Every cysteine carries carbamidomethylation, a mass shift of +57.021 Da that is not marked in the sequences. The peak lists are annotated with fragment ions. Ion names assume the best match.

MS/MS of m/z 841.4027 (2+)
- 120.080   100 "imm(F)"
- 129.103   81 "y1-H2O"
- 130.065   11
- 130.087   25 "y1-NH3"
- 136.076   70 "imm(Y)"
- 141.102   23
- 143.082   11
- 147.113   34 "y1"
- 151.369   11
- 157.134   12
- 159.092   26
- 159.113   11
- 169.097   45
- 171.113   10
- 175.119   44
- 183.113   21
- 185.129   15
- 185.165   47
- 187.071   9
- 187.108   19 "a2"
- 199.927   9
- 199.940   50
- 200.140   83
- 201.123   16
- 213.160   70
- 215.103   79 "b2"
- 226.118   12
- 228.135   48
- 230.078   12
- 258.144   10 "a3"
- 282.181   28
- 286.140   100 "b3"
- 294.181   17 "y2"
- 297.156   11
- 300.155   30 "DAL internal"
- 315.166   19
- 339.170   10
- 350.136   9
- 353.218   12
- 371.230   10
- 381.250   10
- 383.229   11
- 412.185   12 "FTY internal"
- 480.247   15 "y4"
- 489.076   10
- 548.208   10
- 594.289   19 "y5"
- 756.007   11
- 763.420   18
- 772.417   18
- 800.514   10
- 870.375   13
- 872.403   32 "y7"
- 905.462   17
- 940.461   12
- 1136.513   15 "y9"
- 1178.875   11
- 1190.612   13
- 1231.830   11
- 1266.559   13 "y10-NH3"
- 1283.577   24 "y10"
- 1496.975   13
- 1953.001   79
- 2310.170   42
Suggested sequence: VDALFTYFMNGEFK
Probability: 99%
Other possibilities: nothing close
Calculated mass: 1680.7858 Da
Explained intensity: 41%
Cleavages seen: 9 of 13
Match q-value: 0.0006
Protein match: ribose-phosphate diphosphokinase (prs, A0A0B7GTB7)

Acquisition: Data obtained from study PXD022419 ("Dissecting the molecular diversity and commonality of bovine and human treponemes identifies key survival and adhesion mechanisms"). Recorded for this sample: organism: Treponema phagedenis; material: cell pellet. The protease here was trypsin. Tandem mass spectra were obtained on Q Exactive.